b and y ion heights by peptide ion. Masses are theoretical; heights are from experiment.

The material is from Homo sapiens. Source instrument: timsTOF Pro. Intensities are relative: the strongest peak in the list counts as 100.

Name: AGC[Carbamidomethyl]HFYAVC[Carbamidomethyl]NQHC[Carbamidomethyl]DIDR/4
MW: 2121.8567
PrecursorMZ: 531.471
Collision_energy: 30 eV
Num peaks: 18
290.146 89 y(2)
403.230 53 y(3)
426.155 72 b(4)
518.257 43 y(4)
529.228 95 y(8)²⁺
573.224 60 b(5)
609.243 69 y(9)²⁺
658.777 72 y(10)²⁺
678.288 93 y(5)
694.296 100 y(11)²⁺
736.287 54 b(6)
807.324 19 b(7)
815.346 78 y(6)
849.362 46 y(13)²⁺
943.405 54 y(7)
1057.448 7 y(8)
1217.479 49 y(9)
1316.547 43 y(10)

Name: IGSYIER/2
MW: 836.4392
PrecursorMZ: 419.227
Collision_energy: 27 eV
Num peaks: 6
304.162 15 y(2)
417.246 24 y(3)
421.208 22 b(4)
534.292 22 b(5)
580.309 100 y(4)
663.335 16 b(6)

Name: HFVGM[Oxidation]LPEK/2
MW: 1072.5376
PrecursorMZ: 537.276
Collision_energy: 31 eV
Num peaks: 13
276.155 84 y(2)
285.135 63 b(2)
373.208 100 y(3)
384.203 70 b(3)
441.224 61 b(4)
486.292 34 y(4)
588.260 52 b(5)
633.328 37 y(5)
690.349 55 y(6)
701.344 51 b(6)
789.417 98 y(7)
927.439 74 b(8)
936.486 53 y(8)

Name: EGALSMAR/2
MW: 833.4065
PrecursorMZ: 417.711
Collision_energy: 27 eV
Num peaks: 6
377.197 58 y(3)
458.225 42 b(5)
464.229 100 y(4)
577.313 59 y(5)
648.350 53 y(6)
705.371 46 y(7)

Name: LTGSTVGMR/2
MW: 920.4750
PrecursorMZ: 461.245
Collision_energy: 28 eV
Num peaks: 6
363.181 24 y(3)
462.249 43 y(4)
563.297 29 y(5)
650.329 15 y(6)
707.350 100 y(7)
808.398 65 y(8)

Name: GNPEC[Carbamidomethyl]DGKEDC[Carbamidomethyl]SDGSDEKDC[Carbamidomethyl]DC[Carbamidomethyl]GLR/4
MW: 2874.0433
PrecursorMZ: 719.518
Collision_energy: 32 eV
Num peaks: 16
505.255 34 y(4)
512.221 50 y(8)²⁺
558.198 100 b(5)
576.742 45 y(9)²⁺
620.282 39 y(5)
677.772 59 y(11)²⁺
706.282 50 y(12)²⁺
763.796 27 y(13)²⁺
780.313 19 y(6)
807.312 47 y(14)²⁺
887.327 56 y(15)²⁺
895.340 57 y(7)
944.841 30 y(16)²⁺
1009.362 46 y(17)²⁺
1023.435 19 y(8)
1101.920 46 y(19)²⁺